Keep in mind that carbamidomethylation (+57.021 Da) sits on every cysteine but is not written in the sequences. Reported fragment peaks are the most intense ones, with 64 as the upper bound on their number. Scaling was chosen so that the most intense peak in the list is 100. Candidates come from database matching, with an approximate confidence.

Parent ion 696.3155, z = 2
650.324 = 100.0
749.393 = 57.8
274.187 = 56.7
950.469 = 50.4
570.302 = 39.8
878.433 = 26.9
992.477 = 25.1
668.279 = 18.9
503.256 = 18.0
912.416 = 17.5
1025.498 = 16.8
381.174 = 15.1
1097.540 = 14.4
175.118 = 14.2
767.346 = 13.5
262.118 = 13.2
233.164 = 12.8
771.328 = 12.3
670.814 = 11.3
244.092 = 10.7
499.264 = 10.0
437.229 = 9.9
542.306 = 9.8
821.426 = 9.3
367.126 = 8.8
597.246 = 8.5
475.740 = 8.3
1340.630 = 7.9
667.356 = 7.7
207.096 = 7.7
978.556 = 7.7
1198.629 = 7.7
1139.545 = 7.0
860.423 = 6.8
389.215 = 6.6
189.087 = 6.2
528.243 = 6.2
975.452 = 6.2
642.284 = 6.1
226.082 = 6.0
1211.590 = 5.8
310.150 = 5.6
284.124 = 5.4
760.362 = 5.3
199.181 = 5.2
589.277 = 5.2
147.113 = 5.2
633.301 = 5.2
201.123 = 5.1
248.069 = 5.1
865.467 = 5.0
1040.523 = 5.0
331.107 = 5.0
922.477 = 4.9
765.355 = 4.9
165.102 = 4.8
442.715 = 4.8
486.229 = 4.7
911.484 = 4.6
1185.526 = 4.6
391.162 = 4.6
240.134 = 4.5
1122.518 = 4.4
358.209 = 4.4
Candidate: LWHPACFICST (confidence 0.80); else other (confidence 0.20)
Assigned peaks: {"207.096": "y2", "367.126": "y3", "437.229": "b3", "765.355": "b6", "912.416": "b7", "1025.498": "b8", "1185.526": "b9", "189.087": "y2-H2O"}

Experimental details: The sample under study is from Cricetulus griseus. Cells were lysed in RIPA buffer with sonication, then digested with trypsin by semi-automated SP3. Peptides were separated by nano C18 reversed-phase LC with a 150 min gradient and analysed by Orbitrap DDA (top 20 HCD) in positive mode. Conditions of this sample: strain: CHO-K1 (monoclonal antibody producing); material: cells; medium: SFM-II; treatment: 37 °C (no shift). Digestion: trypsin. Mass spectrometer Orbitrap Eclipse, fragmentation HCD.